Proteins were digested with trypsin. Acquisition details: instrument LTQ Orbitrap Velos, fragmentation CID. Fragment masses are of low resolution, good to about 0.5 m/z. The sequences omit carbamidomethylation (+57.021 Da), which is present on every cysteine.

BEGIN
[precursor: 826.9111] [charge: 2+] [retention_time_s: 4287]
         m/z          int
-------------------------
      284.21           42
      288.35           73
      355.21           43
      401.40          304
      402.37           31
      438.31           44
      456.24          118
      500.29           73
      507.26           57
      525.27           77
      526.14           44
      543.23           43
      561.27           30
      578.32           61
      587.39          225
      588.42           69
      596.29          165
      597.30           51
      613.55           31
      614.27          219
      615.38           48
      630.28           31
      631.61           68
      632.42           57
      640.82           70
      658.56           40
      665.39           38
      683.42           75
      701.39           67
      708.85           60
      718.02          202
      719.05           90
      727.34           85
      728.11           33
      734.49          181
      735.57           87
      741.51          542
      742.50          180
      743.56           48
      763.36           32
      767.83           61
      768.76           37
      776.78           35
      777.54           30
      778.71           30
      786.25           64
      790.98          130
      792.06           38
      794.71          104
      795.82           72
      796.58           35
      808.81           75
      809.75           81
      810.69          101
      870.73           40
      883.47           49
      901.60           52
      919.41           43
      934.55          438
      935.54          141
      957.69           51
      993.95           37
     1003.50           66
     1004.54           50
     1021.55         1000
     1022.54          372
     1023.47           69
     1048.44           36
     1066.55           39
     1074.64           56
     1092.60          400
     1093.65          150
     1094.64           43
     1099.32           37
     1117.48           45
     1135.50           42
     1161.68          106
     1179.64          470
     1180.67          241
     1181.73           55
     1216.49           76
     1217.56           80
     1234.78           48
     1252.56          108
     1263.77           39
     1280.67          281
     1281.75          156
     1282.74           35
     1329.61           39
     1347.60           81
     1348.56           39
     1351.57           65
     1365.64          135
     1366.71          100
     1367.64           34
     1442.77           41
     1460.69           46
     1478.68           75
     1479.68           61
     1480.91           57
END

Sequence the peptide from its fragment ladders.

The neutral mass is 1651.808 Da for the 2+ precursor at m/z 826.9111.

y ions, from the C-terminus, starting at water plus a proton (19.018):
y2 288.35: +269.33 = a gap that fits L/I + R (order open)
y3 401.40: +113.05 = L/I
y4 500.29: +98.89 = V
y5 587.39: +87.10 = S
y6 734.49: +147.10 = tentatively F, or M(+15.99)
y8 934.55: +200.06 = a gap that fits A + E, or L/I + S, or T + V (order open)
y9 1021.55: +87.00 = S
y10 1092.60: +71.05 = A
y11 1179.64: +87.04 = S
y12 1280.67: +101.03 = T
Remaining mass between the last y ion and MH+: 372.14 = tentatively W + W

b series, read from the N-terminus, starting from a proton (1.007):
b 561.27: +560.26 = a stretch that the mass alone does not identify
b 919.41: +358.14 = a stretch that the mass alone does not identify
b 1066.55: +147.14 = tentatively F, or M(+15.99)
b 1252.56: +186.01 = a gap that fits W, or A + D, or E + G, or S + V (order open)
b 1365.64: +113.08 = L/I
b 1478.68: +113.04 = L/I
Final b -> MH+ less water: 156.12 = R

Reading, N- to C-terminus: <372.14>TSAS<200.06><147.14>SVLLR (unresolved stretches are given as masses). Read L as L or I.

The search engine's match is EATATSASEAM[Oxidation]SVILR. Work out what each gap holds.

372.14: EATA, 372.164 by calculation
200.06: EA, 200.080 by calculation
147.14: M[Oxidation], 147.035 by calculation
The whole peptide comes to 1651.809 Da, against 1651.808 measured.

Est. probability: 99%
Peaks accounted for:
- b3-H2O, 284.21
- y2, 288.35
- b4-H2O, 355.21
- y3, 401.40
- y3 iso1, 402.37
- b5-H2O, 456.24
- y4, 500.29
- b6-H2O, 543.23
- b6, 561.27
- y5, 587.39
- y5 iso1, 588.42
- b7-H2O, 614.27
- b7-H2O iso1, 615.38
- y12++, 640.82
- b8-H2O, 701.39
- y14-H2O++, 718.02
- y6, 734.49
- y6 iso1, 735.57
- b10, 919.41
- y8, 934.55
- y8 iso1, 935.54
- y9-H2O, 1003.50
- y9, 1021.55
- y9 iso1, 1022.54
- b11-H2O, 1048.44
- b11, 1066.55
- y10-H2O, 1074.64
- y10, 1092.60
- y10 iso1, 1093.65
- b12-H2O, 1135.50
- y11-H2O, 1161.68
- y11, 1179.64
- y11 iso1, 1180.67
- b13, 1252.56
- y12, 1280.67
- y12 iso1, 1281.75
- b14-H2O, 1347.60
- b14-H2O iso1, 1348.56
- b14, 1365.64
- b14 iso1, 1366.71
- b15-H2O, 1460.69
- b15, 1478.68
- b15 iso1, 1479.68